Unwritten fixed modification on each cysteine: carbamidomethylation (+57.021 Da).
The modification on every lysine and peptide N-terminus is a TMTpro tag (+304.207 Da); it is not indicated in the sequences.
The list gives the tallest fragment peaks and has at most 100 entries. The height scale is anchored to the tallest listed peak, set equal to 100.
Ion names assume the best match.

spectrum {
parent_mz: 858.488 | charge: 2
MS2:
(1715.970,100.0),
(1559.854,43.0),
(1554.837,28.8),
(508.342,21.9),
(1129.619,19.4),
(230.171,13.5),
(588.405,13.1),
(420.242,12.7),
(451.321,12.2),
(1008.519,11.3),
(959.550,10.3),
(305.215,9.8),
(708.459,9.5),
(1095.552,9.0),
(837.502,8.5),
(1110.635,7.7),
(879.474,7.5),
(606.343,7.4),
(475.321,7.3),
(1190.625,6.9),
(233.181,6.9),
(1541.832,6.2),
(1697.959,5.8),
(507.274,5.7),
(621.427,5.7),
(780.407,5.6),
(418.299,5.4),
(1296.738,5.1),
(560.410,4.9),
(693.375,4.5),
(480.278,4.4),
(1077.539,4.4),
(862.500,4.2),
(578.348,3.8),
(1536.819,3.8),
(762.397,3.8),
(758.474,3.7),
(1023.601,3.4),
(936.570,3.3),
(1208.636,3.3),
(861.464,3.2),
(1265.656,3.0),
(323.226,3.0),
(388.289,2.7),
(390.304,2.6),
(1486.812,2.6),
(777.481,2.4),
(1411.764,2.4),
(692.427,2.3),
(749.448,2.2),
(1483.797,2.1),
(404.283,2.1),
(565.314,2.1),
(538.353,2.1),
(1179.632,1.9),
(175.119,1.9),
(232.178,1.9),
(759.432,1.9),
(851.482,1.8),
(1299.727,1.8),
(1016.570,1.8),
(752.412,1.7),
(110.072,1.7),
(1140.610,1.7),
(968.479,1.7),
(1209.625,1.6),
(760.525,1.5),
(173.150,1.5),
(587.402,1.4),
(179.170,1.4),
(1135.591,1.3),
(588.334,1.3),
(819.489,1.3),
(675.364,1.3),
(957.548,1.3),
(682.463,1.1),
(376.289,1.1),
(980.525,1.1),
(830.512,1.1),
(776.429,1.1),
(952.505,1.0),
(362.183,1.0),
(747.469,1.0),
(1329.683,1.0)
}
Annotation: 305.215: whole tag, 420.242: b1, 451.321: y1, 507.274: b2, 508.342: y2, 578.348: a3, 588.334: b3-H2O, 606.343: b3, 621.427: y3, 675.364: b4-H2O, 693.375: b4, 708.459: y4, 752.412: a5, 762.397: b5-H2O, 780.407: b5, 819.489: y5-H2O, 837.502: y5, 851.482: a6, 861.464: b6-H2O, 879.474: b6, 936.570: y6, 980.525: a7, 1008.519: b7, 1023.601: y7, 1077.539: b8-H2O, 1095.552: b8, 1110.635: y8, 1190.625: b9-H2O, 1208.636: b9, 1265.656: b10, 1296.738: y10, 1715.970: precursor
Peptide: N[Deamidated]SVSSVESIGK (high, 99%)
Mods: deamidation on N1 | Formula: C61[13C]14H128N14[15N]4O26 | Calculated monoisotopic mass: 1714.9598 Da | Bonds covered: 10 of 10 | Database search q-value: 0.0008 | Source protein: Collagen alpha-1(VI) chain (COL6A1, A0A9F2R3C1) | Residues: 120-130 | Taxon: Python bivittatus | Precursor neutral mass: 1714.961 Da

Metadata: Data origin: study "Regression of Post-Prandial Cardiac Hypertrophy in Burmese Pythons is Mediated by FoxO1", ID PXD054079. The biological source of the sample is Python bivittatus. Recorded for this sample: material: heart ventricle tissue; mixed: pooled feeding timepoints (TMT multiplex). Proteolysis was carried out with trypsin. The instrument in this experiment was Q Exactive HF-X. These are deconvoluted peaks, so an ion of higher charge, the precursor included, can appear at its 1+ m/z.